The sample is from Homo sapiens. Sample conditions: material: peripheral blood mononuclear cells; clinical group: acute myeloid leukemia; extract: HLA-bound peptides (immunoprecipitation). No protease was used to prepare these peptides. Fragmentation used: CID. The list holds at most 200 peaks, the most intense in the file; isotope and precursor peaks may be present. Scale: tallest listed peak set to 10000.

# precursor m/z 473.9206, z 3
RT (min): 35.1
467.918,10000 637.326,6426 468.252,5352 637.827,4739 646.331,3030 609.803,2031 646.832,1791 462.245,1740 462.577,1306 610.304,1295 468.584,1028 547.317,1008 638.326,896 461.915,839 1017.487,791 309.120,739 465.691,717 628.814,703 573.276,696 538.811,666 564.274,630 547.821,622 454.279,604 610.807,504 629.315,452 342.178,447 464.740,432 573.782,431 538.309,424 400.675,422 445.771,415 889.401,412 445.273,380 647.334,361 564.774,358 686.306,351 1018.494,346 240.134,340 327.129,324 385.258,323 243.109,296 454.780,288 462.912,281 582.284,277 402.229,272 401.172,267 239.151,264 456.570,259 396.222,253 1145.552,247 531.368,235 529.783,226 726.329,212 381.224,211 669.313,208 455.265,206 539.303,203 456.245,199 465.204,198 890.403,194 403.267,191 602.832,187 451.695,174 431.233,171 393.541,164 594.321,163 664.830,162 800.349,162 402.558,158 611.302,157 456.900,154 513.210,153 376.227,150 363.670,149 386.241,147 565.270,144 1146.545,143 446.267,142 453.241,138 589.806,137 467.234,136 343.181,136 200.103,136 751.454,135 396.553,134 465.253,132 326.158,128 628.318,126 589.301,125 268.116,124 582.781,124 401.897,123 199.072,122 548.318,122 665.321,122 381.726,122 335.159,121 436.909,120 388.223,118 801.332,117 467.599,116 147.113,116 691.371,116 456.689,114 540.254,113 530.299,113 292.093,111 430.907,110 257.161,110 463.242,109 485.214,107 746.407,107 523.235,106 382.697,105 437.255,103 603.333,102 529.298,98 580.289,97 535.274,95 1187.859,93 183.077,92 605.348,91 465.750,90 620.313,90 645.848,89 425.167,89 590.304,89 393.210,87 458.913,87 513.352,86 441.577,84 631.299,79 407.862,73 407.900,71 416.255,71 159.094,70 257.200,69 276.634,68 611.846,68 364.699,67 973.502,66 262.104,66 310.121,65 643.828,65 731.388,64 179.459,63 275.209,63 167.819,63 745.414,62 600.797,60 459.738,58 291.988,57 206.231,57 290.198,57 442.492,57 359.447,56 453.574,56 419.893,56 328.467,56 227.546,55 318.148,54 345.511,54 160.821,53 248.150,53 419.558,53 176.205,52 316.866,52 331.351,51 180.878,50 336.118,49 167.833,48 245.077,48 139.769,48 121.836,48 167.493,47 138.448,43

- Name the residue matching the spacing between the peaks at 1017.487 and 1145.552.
  The interval measures 128.065 and matches glutamine (Q), residue mass 128.059.

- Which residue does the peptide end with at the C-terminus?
  Lysine, K.

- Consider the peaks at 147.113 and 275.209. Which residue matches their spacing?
  The gap equals 128.096 and corresponds to lysine (K), which has a residue mass of 128.095.

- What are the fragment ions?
  467.918  parent-H2O³⁺
637.326  b10²⁺
468.252  parent-H2O³⁺+i
637.827  b10²⁺+i
468.584  parent-H2O³⁺+2i
547.317  y8²⁺
638.326  b10²⁺+2i
1017.487  b8
309.120  b3-H2O
628.814  b10-NH3²⁺
573.276  b9²⁺
538.811  y8-NH3²⁺
564.274  b9-H2O²⁺
547.821  y8²⁺+i
454.279  y7²⁺
629.315  b10-NH3²⁺+i
573.782  b9²⁺+i
445.771  y7-NH3²⁺
889.401  b7
564.774  b9-H2O²⁺+i
1018.494  b8+i
327.129  b3
385.258  y3-H2O
454.780  y7²⁺+i
1145.552  b9
531.368  y4
726.329  b6
669.313  b5
890.403  b7+i
403.267  y3
602.832  y9-NH3²⁺
513.210  b4
376.227  y6²⁺
363.670  b6²⁺
386.241  y3-NH3
565.270  b9-H2O²⁺+2i
751.454  y6
326.158  b5-H2O²⁺
628.318  b10-H2O²⁺
199.072  b2
548.318  YKQK internal
335.159  b5²⁺
436.909  y10³⁺
147.113  y1
257.161  KQ internal
485.214  a4
603.333  y9-NH3²⁺+i
645.848  y10-H2O²⁺
513.352  y4-H2O
407.900  y9³⁺
159.094  immonium W
257.200  y2-H2O
310.121  b3-H2O+i
275.209  y2

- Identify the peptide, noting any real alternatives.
  (pyro)-QSQWRGYKQKK [99%]